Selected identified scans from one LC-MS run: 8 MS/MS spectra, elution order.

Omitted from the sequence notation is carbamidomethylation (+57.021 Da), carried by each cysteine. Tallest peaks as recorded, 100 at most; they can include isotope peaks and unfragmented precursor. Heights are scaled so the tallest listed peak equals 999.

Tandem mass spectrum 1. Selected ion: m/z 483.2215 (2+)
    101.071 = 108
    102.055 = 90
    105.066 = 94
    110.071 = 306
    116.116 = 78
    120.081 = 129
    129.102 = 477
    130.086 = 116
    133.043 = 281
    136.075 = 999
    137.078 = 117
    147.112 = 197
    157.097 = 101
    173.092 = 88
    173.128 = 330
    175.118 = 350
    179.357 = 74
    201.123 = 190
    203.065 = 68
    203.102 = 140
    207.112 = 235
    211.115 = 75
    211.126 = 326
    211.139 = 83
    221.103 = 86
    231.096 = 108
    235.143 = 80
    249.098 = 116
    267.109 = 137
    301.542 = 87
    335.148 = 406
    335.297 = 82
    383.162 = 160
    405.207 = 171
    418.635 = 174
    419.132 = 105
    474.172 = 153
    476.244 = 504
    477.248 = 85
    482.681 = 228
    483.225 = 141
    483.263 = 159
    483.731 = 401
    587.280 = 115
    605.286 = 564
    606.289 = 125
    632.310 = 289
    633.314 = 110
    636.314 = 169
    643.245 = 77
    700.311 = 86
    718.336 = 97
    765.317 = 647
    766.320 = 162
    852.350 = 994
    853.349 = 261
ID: LSCEATER [99%]
Cleavages seen: 6 of 7
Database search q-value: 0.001
Protein match: Fascin (LOC116297236, A0A6P8I187)
What each peak is: 102.055 -> immonium E, 133.043 -> immonium C(cam), 173.128 -> a2, 175.118 -> y1, 201.123 -> b2, 383.162 -> y6^2, 405.207 -> y3, 476.244 -> y4, 477.248 -> y4 isotope, 587.280 -> y5-18, 605.286 -> y5, 606.289 -> y5 isotope, 765.317 -> y6, 766.320 -> y6 isotope, 852.350 -> y7, 853.349 -> y7 isotope

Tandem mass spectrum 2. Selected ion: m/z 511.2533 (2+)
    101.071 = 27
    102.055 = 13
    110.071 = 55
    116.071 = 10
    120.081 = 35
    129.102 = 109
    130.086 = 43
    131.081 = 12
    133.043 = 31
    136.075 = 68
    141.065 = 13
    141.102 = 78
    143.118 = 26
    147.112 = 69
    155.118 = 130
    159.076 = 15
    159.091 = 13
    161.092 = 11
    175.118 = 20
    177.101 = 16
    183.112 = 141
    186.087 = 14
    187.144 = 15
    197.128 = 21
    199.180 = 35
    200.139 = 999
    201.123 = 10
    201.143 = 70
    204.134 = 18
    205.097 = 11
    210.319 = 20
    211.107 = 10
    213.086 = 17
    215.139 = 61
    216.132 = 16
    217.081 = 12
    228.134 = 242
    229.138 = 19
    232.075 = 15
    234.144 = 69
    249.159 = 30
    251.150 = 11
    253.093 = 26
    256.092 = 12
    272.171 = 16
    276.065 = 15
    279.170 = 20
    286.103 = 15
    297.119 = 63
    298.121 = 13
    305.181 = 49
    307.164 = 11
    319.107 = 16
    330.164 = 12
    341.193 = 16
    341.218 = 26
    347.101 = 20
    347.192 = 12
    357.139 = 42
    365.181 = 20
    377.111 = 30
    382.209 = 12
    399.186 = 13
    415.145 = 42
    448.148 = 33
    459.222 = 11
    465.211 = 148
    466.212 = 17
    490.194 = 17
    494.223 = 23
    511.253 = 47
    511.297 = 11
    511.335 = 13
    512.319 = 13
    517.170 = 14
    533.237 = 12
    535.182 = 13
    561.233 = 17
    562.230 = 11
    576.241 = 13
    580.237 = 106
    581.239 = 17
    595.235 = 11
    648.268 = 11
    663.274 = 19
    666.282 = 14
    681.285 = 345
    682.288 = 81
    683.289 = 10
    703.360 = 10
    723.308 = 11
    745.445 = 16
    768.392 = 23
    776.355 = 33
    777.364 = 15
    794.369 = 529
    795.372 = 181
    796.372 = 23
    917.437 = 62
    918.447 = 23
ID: NIITDCASK [99%]
Cleavages seen: 7 of 8
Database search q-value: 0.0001
Protein match: Mucin-5AC-like (LOC116293413, A0A6P8HLS4)
What each peak is: 129.102 -> y1-18, 130.086 -> y1-17, 131.081 -> int AS-28, 133.043 -> immonium C(cam), 141.065 -> int AS-18, 147.112 -> y1, 159.076 -> int AS, 187.144 -> int IT-28, 197.128 -> int IT-18, 200.139 -> a2, 201.143 -> a2 isotope, 211.107 -> b2-17, 215.139 -> int IT, 216.132 -> y2-18, 217.081 -> int TD, 228.134 -> b2, 229.138 -> b2 isotope, 232.075 -> int CA, 234.144 -> y2, 276.065 -> int DC, 305.181 -> y3, 319.107 -> int CAS, 330.164 -> int ITD, 341.218 -> b3, 347.101 -> int DCA, 377.111 -> int TDC, 448.148 -> int TDCA, 465.211 -> y4, 466.212 -> y4 isotope, 490.194 -> int ITDC, 511.253 -> parent^2, 580.237 -> y5, 581.239 -> y5 isotope, 663.274 -> y6-18, 681.285 -> y6, 682.288 -> y6 isotope, 683.289 -> y6 2nd isotope, 776.355 -> y7-18, 777.364 -> y7-18 isotope, 794.369 -> y7, 795.372 -> y7 isotope, 796.372 -> y7 2nd isotope

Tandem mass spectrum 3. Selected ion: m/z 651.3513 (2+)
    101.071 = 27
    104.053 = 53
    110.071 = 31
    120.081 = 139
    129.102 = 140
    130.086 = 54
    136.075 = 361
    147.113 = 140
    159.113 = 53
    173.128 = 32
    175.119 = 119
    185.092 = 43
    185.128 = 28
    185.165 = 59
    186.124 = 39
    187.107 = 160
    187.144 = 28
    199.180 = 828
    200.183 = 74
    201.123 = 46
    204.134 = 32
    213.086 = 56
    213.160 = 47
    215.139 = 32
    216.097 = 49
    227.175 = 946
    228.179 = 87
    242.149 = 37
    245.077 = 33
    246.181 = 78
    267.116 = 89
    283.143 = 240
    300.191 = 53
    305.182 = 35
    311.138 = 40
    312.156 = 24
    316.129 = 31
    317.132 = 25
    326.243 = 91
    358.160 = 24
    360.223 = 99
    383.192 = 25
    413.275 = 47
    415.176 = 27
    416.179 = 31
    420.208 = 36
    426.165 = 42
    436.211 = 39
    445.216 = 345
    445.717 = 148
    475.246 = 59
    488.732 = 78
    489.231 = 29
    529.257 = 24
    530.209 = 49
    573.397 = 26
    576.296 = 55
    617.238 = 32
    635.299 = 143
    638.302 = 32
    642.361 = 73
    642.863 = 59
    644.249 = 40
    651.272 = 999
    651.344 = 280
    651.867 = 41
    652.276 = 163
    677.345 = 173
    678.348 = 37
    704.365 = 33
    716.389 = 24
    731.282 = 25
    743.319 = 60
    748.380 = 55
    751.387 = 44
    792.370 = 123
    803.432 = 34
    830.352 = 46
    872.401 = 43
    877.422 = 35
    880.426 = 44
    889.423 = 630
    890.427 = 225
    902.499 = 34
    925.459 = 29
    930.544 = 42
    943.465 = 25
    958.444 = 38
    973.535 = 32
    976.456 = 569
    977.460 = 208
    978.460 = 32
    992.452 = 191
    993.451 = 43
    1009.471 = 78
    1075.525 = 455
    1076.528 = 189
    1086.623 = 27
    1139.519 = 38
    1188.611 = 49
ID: LLVSPDTTDNVK [99%]
Cleavages seen: 11 of 11
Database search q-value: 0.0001
Protein match: AP-2 complex subunit alpha (LOC116302853, A0A6P8IMR0)
What each peak is: 129.102 -> y1-18, 130.086 -> y1-17, 147.113 -> y1, 159.113 -> int VS-28, 185.092 -> int SP, 185.165 -> int LV-28, 187.107 -> int VS, 199.180 -> a2, 200.183 -> a2 isotope, 213.086 -> int PD, 213.160 -> int LV, 227.175 -> b2, 228.179 -> b2 isotope, 246.181 -> y2, 300.191 -> int LVS, 326.243 -> b3, 360.223 -> y3, 413.275 -> b4, 436.211 -> y8-18^2, 445.216 -> y8^2, 445.717 -> y8^2 isotope, 475.246 -> y4, 488.732 -> y9^2, 489.231 -> y9^2 isotope, 529.257 -> y10-18^2, 530.209 -> int PDTTD, 576.296 -> y5, 644.249 -> int PDTTDN, 677.345 -> y6, 678.348 -> y6 isotope, 792.370 -> y7, 872.401 -> y8-17, 889.423 -> y8, 890.427 -> y8 isotope, 958.444 -> y9-18, 976.456 -> y9, 977.460 -> y9 isotope, 978.460 -> y9 2nd isotope, 1075.525 -> y10, 1076.528 -> y10 isotope, 1188.611 -> y11
Probable co-eluting peptide: YFDEISQDTGK/2 at m/z 651.80, with 204.134 -> y2, 305.182 -> y3, 311.138 -> b2, 420.208 -> y4, 426.165 -> b3, 635.299 -> y6, 748.380 -> y7, 877.422 -> y8, 992.452 -> y9, 1139.519 -> y10

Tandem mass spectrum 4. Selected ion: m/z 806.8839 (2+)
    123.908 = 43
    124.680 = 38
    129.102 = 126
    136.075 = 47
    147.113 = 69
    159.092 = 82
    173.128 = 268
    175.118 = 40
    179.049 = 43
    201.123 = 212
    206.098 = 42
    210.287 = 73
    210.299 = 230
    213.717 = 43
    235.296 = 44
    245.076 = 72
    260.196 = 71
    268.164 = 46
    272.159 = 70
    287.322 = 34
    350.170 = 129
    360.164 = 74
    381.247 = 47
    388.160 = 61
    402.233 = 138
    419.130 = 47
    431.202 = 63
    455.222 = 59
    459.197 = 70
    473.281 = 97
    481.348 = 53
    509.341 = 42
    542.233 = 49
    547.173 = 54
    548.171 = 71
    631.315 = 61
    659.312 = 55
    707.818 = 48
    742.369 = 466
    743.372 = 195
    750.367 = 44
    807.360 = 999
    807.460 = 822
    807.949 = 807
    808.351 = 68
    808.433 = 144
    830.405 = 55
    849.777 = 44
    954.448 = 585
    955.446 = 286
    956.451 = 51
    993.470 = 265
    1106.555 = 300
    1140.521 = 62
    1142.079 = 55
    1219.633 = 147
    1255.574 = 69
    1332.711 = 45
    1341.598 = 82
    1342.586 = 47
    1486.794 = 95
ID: TVASGGWPDPENPSAK [90%]
Cleavages seen: 7 of 15
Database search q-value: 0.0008
Protein match: Dynactin subunit 4 (LOC116307175, A0A6P8J7X7)
What each peak is: 129.102 -> y1-18, 147.113 -> y1, 159.092 -> immonium W, 173.128 -> a2, 201.123 -> b2, 272.159 -> b3, 388.160 -> int SGGW, 402.233 -> y4, 455.222 -> b6-18, 631.315 -> a7, 659.312 -> b7, 742.369 -> y7, 743.372 -> y7 isotope, 954.448 -> y9, 955.446 -> y9 isotope, 956.451 -> y9 2nd isotope, 1140.521 -> y10, 1341.598 -> y13

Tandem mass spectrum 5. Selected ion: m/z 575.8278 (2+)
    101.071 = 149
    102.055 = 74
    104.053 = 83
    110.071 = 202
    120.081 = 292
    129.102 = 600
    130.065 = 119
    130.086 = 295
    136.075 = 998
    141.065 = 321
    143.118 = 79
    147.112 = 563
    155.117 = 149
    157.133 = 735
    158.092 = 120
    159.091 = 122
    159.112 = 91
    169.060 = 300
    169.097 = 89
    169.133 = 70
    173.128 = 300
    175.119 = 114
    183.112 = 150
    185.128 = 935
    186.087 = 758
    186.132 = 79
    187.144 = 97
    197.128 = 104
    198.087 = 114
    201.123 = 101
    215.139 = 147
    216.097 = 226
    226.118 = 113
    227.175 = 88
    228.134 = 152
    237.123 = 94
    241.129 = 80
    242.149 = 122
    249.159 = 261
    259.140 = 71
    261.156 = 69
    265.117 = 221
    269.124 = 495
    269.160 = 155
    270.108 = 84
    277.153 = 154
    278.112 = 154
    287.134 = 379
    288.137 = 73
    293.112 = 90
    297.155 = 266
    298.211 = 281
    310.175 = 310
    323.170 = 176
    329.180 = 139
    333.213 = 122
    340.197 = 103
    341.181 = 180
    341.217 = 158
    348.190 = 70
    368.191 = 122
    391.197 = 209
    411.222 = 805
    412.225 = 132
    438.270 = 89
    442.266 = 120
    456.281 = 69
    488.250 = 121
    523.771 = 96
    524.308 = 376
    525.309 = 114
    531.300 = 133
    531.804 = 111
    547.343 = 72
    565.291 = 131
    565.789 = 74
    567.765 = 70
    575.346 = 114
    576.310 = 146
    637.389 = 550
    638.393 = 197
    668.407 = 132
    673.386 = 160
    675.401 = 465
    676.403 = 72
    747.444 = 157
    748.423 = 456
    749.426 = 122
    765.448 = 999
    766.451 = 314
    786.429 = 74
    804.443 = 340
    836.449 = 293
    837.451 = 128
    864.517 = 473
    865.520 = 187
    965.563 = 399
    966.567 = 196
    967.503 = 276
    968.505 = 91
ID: ANTVQLITYK [99%]
Cleavages seen: 8 of 9
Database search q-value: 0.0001
Protein match: Phosphatidylinositol 4,5-bisphosphate 5-phosphatase A-like (LOC116305212, A0A6P8IYP9)
What each peak is: 101.071 -> immonium Q, 129.102 -> y1-18, 130.086 -> y1-17, 136.075 -> immonium Y, 147.112 -> y1, 158.092 -> a2, 169.060 -> b2-17, 173.128 -> int TV-28, 183.112 -> int TV-18, 186.087 -> b2, 187.144 -> int IT-28, 197.128 -> int IT-18, 198.087 -> int NT-18, 201.123 -> int TV, 215.139 -> int IT, 216.097 -> int NT, 227.175 -> int LI, 228.134 -> int VQ, 237.123 -> int TY-28, 242.149 -> int QL, 259.140 -> a3, 265.117 -> int TY, 269.124 -> b3-18, 270.108 -> b3-17, 287.134 -> b3, 288.137 -> b3 isotope, 310.175 -> y2, 329.180 -> int TVQ, 341.217 -> int VQL, 368.191 -> b4-18, 411.222 -> y3, 412.225 -> y3 isotope, 442.266 -> int TVQL, 456.281 -> int QLIT, 524.308 -> y4, 525.309 -> y4 isotope, 531.300 -> y9-18^2, 531.804 -> y9-18^2 isotope, 637.389 -> y5, 638.393 -> y5 isotope, 747.444 -> y6-18, 748.423 -> y6-17, 749.426 -> y6-17 isotope, 765.448 -> y6, 766.451 -> y6 isotope, 864.517 -> y7, 865.520 -> y7 isotope, 965.563 -> y8, 966.567 -> y8 isotope

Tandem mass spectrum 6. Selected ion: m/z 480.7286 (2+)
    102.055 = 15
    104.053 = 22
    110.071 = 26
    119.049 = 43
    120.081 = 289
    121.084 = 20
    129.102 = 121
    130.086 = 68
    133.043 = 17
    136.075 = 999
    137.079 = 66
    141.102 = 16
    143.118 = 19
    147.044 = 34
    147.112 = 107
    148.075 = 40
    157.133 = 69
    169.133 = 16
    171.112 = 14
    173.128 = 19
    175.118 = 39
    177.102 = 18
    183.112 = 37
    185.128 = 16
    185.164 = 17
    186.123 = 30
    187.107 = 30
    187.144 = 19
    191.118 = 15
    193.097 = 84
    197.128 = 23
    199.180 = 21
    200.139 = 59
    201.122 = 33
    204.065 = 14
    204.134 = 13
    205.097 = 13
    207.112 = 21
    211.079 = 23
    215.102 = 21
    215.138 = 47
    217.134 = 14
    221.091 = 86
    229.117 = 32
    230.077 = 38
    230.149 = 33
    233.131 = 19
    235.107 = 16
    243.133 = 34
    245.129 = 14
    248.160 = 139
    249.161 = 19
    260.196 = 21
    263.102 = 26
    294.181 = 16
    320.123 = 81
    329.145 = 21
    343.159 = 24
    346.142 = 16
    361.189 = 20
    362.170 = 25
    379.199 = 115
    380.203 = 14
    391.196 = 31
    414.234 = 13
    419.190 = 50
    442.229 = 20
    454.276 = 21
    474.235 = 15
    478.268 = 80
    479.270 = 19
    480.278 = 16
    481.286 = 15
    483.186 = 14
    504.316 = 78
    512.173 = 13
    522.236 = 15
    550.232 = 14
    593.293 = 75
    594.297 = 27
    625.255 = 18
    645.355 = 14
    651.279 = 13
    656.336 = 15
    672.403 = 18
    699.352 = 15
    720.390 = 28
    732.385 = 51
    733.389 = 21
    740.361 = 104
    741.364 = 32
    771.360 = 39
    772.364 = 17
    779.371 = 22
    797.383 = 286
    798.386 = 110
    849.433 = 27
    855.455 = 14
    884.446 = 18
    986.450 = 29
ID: YGFDVMTK [99%]
Cleavages seen: 7 of 7
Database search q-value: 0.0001
Protein match: Asparagine synthetase [glutamine-hydrolyzing] (LOC116301825, A0A6P8IIX7)
What each peak is: 104.053 -> immonium M, 120.081 -> immonium F, 121.084 -> immonium F isotope, 129.102 -> y1-18, 130.086 -> y1-17, 136.075 -> immonium Y, 137.079 -> immonium Y isotope, 147.112 -> y1, 177.102 -> int GF-28, 187.107 -> int DV-28, 193.097 -> a2, 205.097 -> int GF, 215.102 -> int DV, 221.091 -> b2, 230.149 -> y2-18, 235.107 -> int FD-28, 248.160 -> y2, 249.161 -> y2 isotope, 263.102 -> int FD, 320.123 -> int GFD, 346.142 -> int DVM, 361.189 -> y3-18, 362.170 -> y3-17, 379.199 -> y3, 380.203 -> y3 isotope, 419.190 -> int GFDV, 478.268 -> y4, 479.270 -> y4 isotope, 483.186 -> b4, 593.293 -> y5, 594.297 -> y5 isotope, 740.361 -> y6, 741.364 -> y6 isotope, 779.371 -> y7-18, 797.383 -> y7, 798.386 -> y7 isotope

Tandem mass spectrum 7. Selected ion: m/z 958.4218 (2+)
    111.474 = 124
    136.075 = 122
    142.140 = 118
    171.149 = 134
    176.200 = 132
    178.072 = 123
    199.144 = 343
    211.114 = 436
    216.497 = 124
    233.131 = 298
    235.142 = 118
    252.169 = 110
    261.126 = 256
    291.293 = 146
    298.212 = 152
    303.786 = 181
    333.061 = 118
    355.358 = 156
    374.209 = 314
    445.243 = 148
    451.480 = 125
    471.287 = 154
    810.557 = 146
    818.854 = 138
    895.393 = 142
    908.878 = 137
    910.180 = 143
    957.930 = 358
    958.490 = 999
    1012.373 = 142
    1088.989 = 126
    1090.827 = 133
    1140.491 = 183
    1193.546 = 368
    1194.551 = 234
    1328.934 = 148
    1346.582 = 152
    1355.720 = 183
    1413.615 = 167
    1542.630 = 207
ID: M(ox)LLEASDFYENNYYK [90%]
Cleavages seen: 3 of 14
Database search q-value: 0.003
Protein match: Uncharacterized protein LOC116303434 isoform X1 (LOC116303434, A0A6P8IP60)
What each peak is: 136.075 -> immonium Y, 233.131 -> a2, 261.126 -> b2, 374.209 -> b3, 1140.491 -> y8, 1542.630 -> y12

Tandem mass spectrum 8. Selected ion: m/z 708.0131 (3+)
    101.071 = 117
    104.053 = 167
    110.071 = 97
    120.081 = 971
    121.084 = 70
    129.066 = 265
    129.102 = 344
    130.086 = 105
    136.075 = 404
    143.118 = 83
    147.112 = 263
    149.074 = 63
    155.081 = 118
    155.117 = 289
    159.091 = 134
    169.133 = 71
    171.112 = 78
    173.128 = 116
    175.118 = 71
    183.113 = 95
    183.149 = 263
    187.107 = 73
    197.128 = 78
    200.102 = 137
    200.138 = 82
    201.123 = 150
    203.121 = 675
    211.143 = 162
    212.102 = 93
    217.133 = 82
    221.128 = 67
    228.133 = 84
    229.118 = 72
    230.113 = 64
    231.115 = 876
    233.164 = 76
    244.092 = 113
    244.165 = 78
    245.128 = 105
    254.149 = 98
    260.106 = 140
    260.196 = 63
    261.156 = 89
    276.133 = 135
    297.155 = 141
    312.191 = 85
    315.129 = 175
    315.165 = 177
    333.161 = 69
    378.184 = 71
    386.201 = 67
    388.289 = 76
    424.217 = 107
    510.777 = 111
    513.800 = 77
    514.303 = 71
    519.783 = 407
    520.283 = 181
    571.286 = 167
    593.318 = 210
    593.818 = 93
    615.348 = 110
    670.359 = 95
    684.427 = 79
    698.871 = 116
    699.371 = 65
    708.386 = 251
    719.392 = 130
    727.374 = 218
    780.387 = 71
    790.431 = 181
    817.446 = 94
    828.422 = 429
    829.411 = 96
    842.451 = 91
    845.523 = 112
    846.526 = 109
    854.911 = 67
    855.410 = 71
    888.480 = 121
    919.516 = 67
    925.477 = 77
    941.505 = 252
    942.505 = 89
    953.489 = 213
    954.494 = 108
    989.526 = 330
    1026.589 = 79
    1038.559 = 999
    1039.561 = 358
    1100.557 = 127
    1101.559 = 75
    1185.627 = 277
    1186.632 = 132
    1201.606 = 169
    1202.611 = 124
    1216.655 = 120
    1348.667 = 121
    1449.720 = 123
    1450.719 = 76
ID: AGADVMQTFTFYASEDKLK [99%]
Cleavages seen: 14 of 18
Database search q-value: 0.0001
What each peak is: 101.071 -> a2, 104.053 -> immonium M, 120.081 -> immonium F, 121.084 -> immonium F isotope, 129.066 -> b2, 129.102 -> y1-18, 130.086 -> y1-17, 136.075 -> immonium Y, 147.112 -> y1, 200.102 -> b3, 244.092 -> int GAD, 260.196 -> y2, 315.129 -> b4, 388.289 -> y3, 719.392 -> y6, 780.387 -> y13-18^2, 790.431 -> y7, 854.911 -> y14^2, 855.410 -> y14^2 isotope, 953.489 -> y8, 954.494 -> y8 isotope, 1100.557 -> y9, 1101.559 -> y9 isotope, 1201.606 -> y10, 1202.611 -> y10 isotope, 1348.667 -> y11, 1449.720 -> y12, 1450.719 -> y12 isotope

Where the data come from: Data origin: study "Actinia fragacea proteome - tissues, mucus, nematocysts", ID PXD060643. Source organism: Actinia fragacea. Experimental condition: material: nematocysts; extract: SDT buffer protein extract, trypsin digest. The proteins were cleaved with trypsin. For these measurements the instrument was Q Exactive HF.